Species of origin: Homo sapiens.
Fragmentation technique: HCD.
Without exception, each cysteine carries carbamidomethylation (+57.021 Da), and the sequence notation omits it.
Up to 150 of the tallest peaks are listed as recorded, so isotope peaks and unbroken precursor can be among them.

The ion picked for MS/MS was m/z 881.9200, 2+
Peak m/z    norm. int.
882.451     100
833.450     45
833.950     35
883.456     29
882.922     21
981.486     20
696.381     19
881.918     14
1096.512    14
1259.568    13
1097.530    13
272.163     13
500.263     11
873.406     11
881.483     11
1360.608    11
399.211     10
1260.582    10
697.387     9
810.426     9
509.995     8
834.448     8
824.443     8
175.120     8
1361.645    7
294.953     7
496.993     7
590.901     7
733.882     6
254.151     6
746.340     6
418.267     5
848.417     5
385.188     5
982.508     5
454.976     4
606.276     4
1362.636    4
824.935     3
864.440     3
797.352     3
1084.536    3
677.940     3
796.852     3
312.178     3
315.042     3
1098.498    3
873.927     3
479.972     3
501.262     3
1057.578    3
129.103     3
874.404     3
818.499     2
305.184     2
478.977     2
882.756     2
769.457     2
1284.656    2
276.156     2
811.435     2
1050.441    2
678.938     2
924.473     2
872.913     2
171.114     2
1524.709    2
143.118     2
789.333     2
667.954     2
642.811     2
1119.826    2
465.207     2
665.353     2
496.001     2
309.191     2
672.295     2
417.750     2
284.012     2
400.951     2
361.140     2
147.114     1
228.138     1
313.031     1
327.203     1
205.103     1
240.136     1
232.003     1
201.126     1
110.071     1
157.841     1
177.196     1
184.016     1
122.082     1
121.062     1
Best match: GLTMTYDGNNPVTSHR (prob. 0.99)
Mods: none | Calculated monoisotopic mass: 1761.8104 Da | Mass error: +8.5 ppm | Intensity explained: 32% | Cleavages seen: 13 of 15 | Neutral mass: 1761.825 Da | Stretches of unproven order: G1-L2, P11-V12
Fragment matches: 110.071 -> Imm-H, 143.118 -> a2+, 171.114 -> b2+, 175.120 -> y1+, 201.126 -> int(VT), 254.151 -> b3-H2O+, 272.163 -> b3+, 312.178 -> y2+, 385.188 -> b4-H2O+, 399.211 -> y3+, 500.263 -> y4+, 501.262 -> y4+ M+1, 672.295 -> y12-NH3++, 696.381 -> y6+, 697.387 -> y6+ M+1, 746.340 -> y13++, 796.852 -> y14++, 797.352 -> y14++ M+1, 810.426 -> y7+, 811.435 -> y7+ M+1, 872.913 -> prec-H2O++, 873.406 -> prec-NH3++, 881.918 -> prec++, 924.473 -> y8+, 981.486 -> y9+, 1050.441 -> b10-NH3+, 1096.512 -> y10+, 1259.568 -> y11+, 1360.608 -> y12+